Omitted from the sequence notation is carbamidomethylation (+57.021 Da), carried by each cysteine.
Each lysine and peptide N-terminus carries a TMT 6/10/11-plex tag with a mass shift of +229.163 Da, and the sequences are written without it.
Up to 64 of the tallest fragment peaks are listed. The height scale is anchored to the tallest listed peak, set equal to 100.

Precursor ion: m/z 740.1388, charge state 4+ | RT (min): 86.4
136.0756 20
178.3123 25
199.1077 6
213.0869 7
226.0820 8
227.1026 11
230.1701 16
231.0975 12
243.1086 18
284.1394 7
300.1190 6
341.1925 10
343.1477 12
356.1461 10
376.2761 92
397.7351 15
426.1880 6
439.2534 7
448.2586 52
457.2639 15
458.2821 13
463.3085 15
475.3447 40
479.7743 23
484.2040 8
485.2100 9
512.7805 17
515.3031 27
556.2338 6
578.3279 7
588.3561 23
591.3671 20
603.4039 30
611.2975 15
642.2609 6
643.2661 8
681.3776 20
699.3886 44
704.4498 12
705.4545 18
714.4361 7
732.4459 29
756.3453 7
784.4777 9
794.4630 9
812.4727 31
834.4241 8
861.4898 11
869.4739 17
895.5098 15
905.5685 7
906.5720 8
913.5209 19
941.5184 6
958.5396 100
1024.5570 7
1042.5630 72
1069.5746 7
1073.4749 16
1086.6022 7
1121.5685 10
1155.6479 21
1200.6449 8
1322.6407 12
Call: DIGPSLTEICSINQNQPEEQVK
Reliability: near certain
PTMs: only the fixed ones | Elemental formula: C120[13C]8H211N31[15N]2O44S | Monoisotopic mass: 2956.5217 Da | Precursor error: +1.5 ppm | Explained intensity: 67%
Peak identities: {"PE-CO internal": 199.11, "TE-H2O internal": 213.09, "PE internal": 227.10, "cleaved tag": 230.17, "TE internal": 231.10, "NQ internal": 243.11, "PEE internal": 356.15, "y1": 376.28, "LTEI internal": 457.26, "b2": 458.28, "y2": 475.34, "y6^2+": 479.77, "QPEE internal": 484.20, "NQNQ internal": 485.21, "b3": 515.30, "y3": 603.40, "b5-H2O": 681.38, "b5": 699.39, "y4-H2O": 714.44, "y4": 732.45, "a6": 784.48, "b6-H2O": 794.46, "b6": 812.47, "y5": 861.49, "b7-H2O": 895.51, "b7": 913.52, "y6-NH3": 941.52, "y6": 958.54, "b8-H2O": 1024.56, "b8": 1042.56, "y7-NH3": 1069.57, "y7": 1086.60, "y17-NH3^2+": 1121.57, "b9": 1155.65, "y8": 1200.64}

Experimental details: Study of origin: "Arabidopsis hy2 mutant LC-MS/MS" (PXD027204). The sample originates from Arabidopsis thaliana. Sample conditions: strain: Col-4; material: seedlings; genotype: wild type; medium: half-strength Murashige and Skoog, 1% sucrose, agar; fraction: 5. The peptides result from digestion with trypsin. Instrument: Orbitrap Fusion Lumos (fragmentation by HCD).